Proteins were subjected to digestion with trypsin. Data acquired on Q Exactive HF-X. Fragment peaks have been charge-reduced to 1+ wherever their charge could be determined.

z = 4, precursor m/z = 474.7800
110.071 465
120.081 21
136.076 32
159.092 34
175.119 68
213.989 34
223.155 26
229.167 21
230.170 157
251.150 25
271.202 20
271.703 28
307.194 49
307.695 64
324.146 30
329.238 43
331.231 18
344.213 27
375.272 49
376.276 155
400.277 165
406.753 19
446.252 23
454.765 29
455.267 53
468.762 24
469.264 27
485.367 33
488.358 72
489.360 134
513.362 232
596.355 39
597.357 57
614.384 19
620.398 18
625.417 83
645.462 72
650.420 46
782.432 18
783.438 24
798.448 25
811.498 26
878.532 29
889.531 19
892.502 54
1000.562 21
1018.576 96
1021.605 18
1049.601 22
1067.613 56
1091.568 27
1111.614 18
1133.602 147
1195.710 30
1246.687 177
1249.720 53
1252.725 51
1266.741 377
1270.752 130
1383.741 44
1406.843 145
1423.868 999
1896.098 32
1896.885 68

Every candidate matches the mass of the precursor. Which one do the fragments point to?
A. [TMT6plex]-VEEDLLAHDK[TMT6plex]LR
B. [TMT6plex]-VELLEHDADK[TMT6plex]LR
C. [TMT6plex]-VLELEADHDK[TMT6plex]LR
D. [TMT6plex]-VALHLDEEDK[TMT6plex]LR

Candidate D. b and y ions matched to peaks: 3 for A, 3 for B, 3 for C and 12 for D.

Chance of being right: 99%
Fragment assignments: 110.071 immonium H, 175.119 y1, 230.170 cleaved tag, 329.238 b1, 400.277 b2, 485.367 a3, 513.362 b3, 645.462 y3, 650.420 b4, 878.532 b6, 889.531 y5, 1000.562 y6-H2O, 1018.576 y6, 1133.602 y7, 1246.687 y8, 1383.741 y9, 1896.098 precursor